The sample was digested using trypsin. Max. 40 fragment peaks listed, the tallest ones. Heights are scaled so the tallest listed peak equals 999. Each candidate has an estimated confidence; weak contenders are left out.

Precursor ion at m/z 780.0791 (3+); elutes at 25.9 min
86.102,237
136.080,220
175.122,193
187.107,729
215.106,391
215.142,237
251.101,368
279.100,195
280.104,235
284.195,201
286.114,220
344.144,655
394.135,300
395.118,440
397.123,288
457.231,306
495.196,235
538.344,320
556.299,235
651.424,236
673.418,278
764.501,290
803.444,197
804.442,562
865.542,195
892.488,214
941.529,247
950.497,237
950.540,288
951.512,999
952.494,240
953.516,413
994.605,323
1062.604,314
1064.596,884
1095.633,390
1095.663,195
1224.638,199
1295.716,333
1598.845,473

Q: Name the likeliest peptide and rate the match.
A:
  DVEIVAIN[Deamidated]STAETETLLHLIR (confidence 95%)

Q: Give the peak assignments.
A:
mz,ion
175.122,y1
538.344,y4
651.424,y5
764.501,y6
994.605,y8
1095.663,y9
1295.716,y11
1598.845,y14
941.529,y17²⁺
215.106,b2
344.144,b3
457.231,b4
556.299,b5
187.107,a2
284.195,internal IVA

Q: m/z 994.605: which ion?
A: The annotation at m/z 994.605 is y8, which stands for the last 8 residues (ETLLHLIR), charge 1+.

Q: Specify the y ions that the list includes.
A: y1, y4, y5, y6, y8, y9, y11, y14 and y17.

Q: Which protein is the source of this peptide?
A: Type I glyceraldehyde-3-phosphate dehydrogenase (gap, A0A7K1NZP3, Helicobacter pylori), residues 26 to 46.

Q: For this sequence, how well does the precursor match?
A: Since the calculated m/z is 780.0882, the error works out to -11.7 ppm.